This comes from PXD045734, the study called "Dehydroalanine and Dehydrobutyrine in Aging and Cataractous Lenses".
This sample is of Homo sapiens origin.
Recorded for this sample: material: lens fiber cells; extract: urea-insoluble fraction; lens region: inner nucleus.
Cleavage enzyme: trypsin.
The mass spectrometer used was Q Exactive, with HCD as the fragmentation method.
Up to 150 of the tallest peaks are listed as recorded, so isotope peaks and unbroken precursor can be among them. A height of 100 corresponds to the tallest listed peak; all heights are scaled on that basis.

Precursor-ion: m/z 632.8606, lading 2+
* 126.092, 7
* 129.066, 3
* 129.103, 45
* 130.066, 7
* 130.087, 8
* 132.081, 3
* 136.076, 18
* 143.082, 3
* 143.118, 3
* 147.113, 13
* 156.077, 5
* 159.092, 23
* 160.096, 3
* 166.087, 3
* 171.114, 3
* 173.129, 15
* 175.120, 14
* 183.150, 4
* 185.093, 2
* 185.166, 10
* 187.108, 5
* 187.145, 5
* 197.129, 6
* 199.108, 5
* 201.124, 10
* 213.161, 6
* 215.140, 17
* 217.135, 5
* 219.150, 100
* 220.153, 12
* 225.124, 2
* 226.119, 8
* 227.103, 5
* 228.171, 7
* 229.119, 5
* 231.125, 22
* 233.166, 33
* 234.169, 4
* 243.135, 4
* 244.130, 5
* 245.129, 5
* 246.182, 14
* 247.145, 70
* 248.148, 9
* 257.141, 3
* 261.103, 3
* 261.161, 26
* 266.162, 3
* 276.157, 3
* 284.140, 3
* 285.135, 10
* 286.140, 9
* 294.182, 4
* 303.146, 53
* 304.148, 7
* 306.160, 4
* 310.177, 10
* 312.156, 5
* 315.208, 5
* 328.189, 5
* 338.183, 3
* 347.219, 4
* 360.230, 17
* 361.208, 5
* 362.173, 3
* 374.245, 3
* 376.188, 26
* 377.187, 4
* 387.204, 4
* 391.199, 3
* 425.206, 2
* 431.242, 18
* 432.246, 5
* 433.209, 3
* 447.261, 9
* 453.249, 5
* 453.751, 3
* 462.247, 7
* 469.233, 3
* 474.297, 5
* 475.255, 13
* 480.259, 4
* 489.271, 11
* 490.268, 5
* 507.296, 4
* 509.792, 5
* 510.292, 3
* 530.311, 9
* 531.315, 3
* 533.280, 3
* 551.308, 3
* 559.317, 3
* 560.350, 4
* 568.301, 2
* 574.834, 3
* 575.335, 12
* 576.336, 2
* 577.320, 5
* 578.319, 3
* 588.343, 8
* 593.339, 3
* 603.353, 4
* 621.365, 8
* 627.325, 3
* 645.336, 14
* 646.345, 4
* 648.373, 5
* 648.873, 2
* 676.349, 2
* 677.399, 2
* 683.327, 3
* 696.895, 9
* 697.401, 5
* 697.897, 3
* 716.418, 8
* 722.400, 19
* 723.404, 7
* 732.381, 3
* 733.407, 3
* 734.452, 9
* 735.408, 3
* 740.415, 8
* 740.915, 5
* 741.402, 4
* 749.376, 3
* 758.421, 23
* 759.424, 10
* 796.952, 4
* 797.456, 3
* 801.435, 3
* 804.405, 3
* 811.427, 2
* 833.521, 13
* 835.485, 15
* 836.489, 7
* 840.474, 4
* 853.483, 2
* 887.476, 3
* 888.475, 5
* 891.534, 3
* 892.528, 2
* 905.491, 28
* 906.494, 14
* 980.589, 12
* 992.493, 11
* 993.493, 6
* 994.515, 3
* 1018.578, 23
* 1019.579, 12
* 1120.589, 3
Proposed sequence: FVIFLDVKHF, 0.99
PTMs: none; Bonds covered: 8 of 9; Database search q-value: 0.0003; From protein: Alpha-crystallin A chain (CRYAA, P02489); Taxon: Homo sapiens; Measured neutral mass: 1263.707 Da; Residues whose order the peaks leave open: F1-V2
Peak annotations: 166.09 is y_1, 219.15 is a_2, 220.15 is a_2 M+1, 247.15 is b_2, 248.15 is b_2 M+1, 285.14 is y_2-H2O, 303.15 is y_2, 304.15 is y_2 M+1, 328.19 is internal LDV, 360.23 is b_3, 374.25 is internal IFL, 376.19 is internal FLD, 431.24 is y_3, 432.25 is y_3 M+1, 453.25 is y_7++, 453.75 is y_7++ M+1, 475.26 is internal FLDV, 480.26 is internal DVKH, 489.27 is internal IFLD, 507.30 is b_4, 509.79 is y_8++, 510.29 is y_8++ M+1, 530.31 is y_4, 531.32 is y_4 M+1, 627.33 is y_5-H2O, 645.34 is y_5, 646.35 is y_5 M+1, 735.41 is b_6, 740.42 is y_6-H2O, 741.40 is y_6-NH3, 758.42 is y_6, 759.42 is y_6 M+1, 887.48 is y_7-H2O, 905.49 is y_7, 906.49 is y_7 M+1, 1018.58 is y_8, 1019.58 is y_8 M+1